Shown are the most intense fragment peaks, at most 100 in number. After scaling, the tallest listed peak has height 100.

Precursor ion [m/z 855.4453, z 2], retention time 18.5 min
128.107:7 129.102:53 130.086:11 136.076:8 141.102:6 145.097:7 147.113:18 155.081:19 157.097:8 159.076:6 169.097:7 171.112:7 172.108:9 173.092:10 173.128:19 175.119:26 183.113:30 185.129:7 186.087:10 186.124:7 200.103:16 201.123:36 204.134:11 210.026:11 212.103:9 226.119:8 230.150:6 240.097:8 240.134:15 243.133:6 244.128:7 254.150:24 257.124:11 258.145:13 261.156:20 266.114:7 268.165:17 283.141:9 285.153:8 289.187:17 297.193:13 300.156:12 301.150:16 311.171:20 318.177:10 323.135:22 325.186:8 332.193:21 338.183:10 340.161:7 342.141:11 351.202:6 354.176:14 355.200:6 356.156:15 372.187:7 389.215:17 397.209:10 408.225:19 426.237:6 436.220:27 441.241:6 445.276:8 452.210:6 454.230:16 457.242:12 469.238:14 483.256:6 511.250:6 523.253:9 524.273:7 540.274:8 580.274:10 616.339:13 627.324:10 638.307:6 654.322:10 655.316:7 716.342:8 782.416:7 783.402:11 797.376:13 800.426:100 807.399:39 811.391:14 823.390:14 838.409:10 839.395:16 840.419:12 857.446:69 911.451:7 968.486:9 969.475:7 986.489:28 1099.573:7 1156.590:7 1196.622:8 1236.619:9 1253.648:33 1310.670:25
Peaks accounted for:
y1 +K: 147.113
y2 +N: 261.156
y3 +A: 332.193
y4 +I: 445.276
y6 +GN: 616.339
y8 +PS: 800.426
y9 +E(cam): 986.489
y10 +L: 1099.573
y11 +G: 1156.590
y12 +P: 1253.648
y12^2: 627.324
y13 +G: 1310.670
b2 +VT: 201.123
b5 +AQG: 457.242
y1-H2O: 129.102
y1-NH3: 130.086
y2-NH3: 244.128
y8-H2O: 782.416
y8-NH3: 783.402
y9-H2O: 968.486
y12-NH3: 1236.619
b2-H2O: 183.113
b3-H2O: 254.150
a2: 173.128
internal GPG: 212.103
internal AQG: 257.124
internal PGL: 268.165
internal QGP: 283.141
internal TAQ: 301.150
internal GPGL: 325.186
internal QGPG: 340.161
internal AQGP: 354.176
internal PSGN: 356.156
internal SGNI: 372.187
internal LE(cam)P: 397.209
internal PGLE(cam): 454.230
internal PSGNI: 469.238
internal PSGNIA: 540.274
Plausible peptides: {"VTAQGPGLE(cam)PSGNIANK": "75%"}
Neutral mass: 1708.876 Da

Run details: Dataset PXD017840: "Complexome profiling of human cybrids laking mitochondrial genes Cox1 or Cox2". Taxonomy: Homo sapiens. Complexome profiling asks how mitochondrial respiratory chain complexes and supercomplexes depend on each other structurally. Conditions of this sample: run type: fraction series; strain: 143B osteosarcoma-derived cybrid; genotype: lacking mitochondrial MT-CO1 (Cox1); extract: blue-native gel slice, in-gel tryptic digest; fraction: 36. Digested with trypsin. Spectra were acquired by HCD fragmentation; the instrument was Q Exactive.